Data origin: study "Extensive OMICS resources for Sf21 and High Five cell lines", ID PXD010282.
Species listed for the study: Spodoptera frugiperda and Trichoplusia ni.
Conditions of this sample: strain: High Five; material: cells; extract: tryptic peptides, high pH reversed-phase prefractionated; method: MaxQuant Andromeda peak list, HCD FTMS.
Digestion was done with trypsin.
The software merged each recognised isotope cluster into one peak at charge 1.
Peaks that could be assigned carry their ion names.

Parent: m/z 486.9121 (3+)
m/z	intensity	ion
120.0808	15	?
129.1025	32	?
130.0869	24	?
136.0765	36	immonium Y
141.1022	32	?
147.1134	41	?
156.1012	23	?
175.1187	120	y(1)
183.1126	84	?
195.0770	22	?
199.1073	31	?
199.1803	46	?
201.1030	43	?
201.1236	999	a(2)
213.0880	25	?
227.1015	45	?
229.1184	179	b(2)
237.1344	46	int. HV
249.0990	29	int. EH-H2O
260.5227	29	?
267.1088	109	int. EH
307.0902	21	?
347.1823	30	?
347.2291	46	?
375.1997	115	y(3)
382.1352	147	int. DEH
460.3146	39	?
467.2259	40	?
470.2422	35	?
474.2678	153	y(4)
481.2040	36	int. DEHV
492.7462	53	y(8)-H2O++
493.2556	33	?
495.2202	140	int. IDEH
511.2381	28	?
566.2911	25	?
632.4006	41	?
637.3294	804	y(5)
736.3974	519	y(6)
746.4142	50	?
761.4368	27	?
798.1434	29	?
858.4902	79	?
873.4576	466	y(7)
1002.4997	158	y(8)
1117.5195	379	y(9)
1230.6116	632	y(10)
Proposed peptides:
- DLIDEHVYVAER, very high, 99%
Mods: none
Elemental formula: C64H99N17O22
Calculated monoisotopic mass: 1457.7151 Da
Share of listed intensity explained: 83%
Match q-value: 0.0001
Protein match: Pescadillo homolog (LOC113491694, A0A7E5V8J5)
Protein positions: 263-274
Taxon: Trichoplusia ni
Neutral mass: 1457.714 Da
Order not shown by the fragments: D1-L2, A10-E11